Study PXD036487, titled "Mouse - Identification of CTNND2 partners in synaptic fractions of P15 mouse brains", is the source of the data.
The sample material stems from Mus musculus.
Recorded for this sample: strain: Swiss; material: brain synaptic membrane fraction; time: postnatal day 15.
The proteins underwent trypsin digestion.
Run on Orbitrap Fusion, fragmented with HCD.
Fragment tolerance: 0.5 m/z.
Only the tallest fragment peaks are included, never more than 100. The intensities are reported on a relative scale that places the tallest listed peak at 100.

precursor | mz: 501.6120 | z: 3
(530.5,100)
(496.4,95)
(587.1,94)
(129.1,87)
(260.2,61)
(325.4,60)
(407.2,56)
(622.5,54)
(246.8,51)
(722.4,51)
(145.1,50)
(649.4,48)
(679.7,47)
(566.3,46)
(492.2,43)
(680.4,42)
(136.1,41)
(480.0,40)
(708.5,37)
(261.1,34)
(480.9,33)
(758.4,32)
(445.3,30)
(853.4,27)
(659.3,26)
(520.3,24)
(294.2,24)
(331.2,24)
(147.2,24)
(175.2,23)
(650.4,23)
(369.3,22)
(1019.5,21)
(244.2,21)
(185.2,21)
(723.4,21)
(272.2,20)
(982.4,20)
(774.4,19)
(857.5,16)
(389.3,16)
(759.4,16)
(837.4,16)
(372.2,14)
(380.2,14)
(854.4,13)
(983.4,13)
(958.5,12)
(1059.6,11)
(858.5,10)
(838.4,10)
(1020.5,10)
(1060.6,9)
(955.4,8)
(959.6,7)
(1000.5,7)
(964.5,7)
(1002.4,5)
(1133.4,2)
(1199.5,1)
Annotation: 530.5 = y9++, 587.1 = y10++, 260.2 = b3, 622.5 = y11++, 145.1 = b2, 679.7 = y12++, 480.0 = y8++, 708.5 = y13++, 758.4 = y6, 659.3 = y5, 331.2 = b4, 175.2 = y1, 857.5 = y7, 759.4 = y6 isotope, 958.5 = y8, 1059.6 = y9, 858.5 = y7 isotope, 1060.6 = y9 isotope, 959.6 = y8 isotope, 1199.5 = b12
Best hit: SGDALTTVVVKQER
How sure: 99%
Also possible: none
Intensity explained: 37%
Cleavages seen: 11 of 13
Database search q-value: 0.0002
Source protein: Smad nuclear-interacting protein 1 (Snip1, Q8BIZ6)
Position in protein: 18-31
Observed mass: 1501.814 Da